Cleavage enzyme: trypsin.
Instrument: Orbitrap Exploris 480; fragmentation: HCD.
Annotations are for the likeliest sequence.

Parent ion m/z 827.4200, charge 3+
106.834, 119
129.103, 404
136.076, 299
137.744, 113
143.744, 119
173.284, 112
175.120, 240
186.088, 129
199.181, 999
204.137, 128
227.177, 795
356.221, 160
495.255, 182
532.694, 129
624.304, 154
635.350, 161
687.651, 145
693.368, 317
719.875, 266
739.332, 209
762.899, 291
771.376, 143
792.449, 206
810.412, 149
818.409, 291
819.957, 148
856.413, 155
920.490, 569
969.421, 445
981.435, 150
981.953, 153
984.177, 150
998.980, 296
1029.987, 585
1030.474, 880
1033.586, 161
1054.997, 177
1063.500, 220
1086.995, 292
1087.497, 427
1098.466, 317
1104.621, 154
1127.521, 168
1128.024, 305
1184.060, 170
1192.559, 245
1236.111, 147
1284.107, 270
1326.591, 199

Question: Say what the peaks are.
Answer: 204.137 = y2, 495.255 = y4, 624.304 = y5, 739.332 = y6, 969.421 = y8, 1098.466 = y9, 1326.591 = y11, 998.980 = y18^2+, 1127.521 = y20^2+, 1184.060 = y21^2+, 227.177 = b2, 356.221 = b3, 635.350 = b12^2+, 129.103 = y1-H2O, 199.181 = a2, 136.076 = immonium Y, 1128.024 = y20^2+ iso1

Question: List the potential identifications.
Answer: LLEQGTDGKLVDIETEDEYQGK [good, 90%]

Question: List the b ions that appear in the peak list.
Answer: b2, b3 and b12.

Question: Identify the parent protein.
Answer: YvlB/LiaX N-terminal domain-containing protein (DEACI_0703, A0A8S0WLK9), residues 133 to 154.

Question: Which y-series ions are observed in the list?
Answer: y2, y4, y5, y6, y8, y9, y11, y18, y20 and y21.

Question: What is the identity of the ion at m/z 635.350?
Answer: What appears at m/z 635.350 is b12^2+, namely the first 12 residues (LLEQGTDGKLVD), charge 2+.